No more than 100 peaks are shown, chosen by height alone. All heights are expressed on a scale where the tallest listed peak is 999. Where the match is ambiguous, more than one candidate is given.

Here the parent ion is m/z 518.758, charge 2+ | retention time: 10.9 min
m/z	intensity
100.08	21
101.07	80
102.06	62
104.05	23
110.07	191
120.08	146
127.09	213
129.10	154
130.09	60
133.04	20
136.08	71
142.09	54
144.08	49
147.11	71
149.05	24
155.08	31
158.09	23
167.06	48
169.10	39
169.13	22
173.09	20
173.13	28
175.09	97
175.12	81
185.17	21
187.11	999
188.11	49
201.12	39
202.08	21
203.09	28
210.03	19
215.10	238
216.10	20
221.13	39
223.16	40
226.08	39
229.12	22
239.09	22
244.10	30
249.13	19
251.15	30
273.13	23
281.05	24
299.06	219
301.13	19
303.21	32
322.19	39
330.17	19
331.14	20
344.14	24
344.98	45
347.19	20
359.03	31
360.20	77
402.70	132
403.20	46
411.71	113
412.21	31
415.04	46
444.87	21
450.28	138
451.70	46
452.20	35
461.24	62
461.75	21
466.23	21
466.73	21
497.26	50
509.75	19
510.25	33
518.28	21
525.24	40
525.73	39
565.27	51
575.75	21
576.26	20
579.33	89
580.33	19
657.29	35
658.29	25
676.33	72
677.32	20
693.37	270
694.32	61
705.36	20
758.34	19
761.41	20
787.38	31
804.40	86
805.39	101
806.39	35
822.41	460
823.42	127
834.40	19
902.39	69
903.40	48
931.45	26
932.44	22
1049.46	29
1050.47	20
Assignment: DVENEFRK
How sure: almost certain
Molecular formula: C44H69N13O16
Calculated monoisotopic mass: 1035.4985 Da
Share of listed intensity explained: 55%
Protein: Serine/arginine-rich splicing factor 1 (PF3D7_0517300, Q8I3T5)
Position in protein: 23-30
Precursor neutral mass: 1035.501 Da
Identified fragments:
147.11  y1
303.21  y2
450.28  y3
579.33  y4
693.37  y5
347.19  y5(2+)
822.41  y6
411.71  y6(2+)
461.24  y7(2+)
215.10  b2
344.14  b3
129.10  y1-H2O
130.09  y1-NH3
804.40  y6-H2O
805.39  y6-NH3
402.70  y6-H2O(2+)
187.11  a2
509.75  parent-H2O(2+)
510.25  parent-NH3(2+)
201.12  int VE-CO
229.12  int VE
102.06  immonium E
120.08  immonium F
188.11  a2+i
403.20  y6-H2O(2+)+i
412.21  y6(2+)+i
580.33  y4+i
806.39  y6-NH3+i
823.42  y6+i

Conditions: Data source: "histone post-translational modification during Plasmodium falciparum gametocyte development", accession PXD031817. The sample under study is from Plasmodium falciparum 3D7. Sample conditions: strain: 3D7; material: gametocytes; extract: acid-extracted histones, in-gel digest. Protein cleavage by trypsin. Measured on Q Exactive Plus.